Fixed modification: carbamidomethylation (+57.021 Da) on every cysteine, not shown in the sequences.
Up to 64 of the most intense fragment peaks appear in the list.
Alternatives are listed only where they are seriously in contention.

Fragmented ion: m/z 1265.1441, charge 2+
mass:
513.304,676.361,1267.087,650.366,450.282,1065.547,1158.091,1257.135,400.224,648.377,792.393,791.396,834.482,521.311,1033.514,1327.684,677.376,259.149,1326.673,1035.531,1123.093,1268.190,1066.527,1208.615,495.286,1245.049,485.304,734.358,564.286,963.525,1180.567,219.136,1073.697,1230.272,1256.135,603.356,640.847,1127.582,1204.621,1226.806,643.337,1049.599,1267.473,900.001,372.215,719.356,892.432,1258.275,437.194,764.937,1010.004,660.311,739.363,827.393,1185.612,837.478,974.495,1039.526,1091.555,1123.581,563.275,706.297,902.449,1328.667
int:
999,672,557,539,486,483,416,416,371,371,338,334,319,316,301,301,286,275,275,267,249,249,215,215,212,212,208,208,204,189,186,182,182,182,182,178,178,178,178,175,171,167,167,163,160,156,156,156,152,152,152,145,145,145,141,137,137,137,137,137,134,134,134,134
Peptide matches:
* NTAILYDELGLAEYEAIEAFKR - 99%
Chemical formula: C115H177N27O37
Bond coverage: 11 of 21
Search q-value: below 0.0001
Order taken from the database: N1-I4, E8-L9, G10-L11, A12-Y14, A16-I17, F20-R22
Peak annotations:
ion	m/z
b5	513.304
b6	676.361
y5	650.366
y3	450.282
y18^2+	1065.547
b4	400.224
a6	648.377
b7 isotope	792.393
b7	791.396
y7	834.482
y4	521.311
b9	1033.514
y11 isotope	1327.684
y11	1326.673
b5-H2O	495.286
y8	963.525
precursor-H2O^2+	1256.135
b11-H2O	1185.612

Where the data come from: The sample was sourced from Flavobacterium sp. F52. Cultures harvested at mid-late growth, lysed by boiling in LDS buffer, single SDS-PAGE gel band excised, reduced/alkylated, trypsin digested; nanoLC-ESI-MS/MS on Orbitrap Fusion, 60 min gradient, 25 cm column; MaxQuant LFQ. Sample details: strain: DSM2064 (UW101); material: whole cells; medium: minimal A medium with xyloglucan. Protease used: trypsin. Acquisition instrument: Orbitrap Fusion.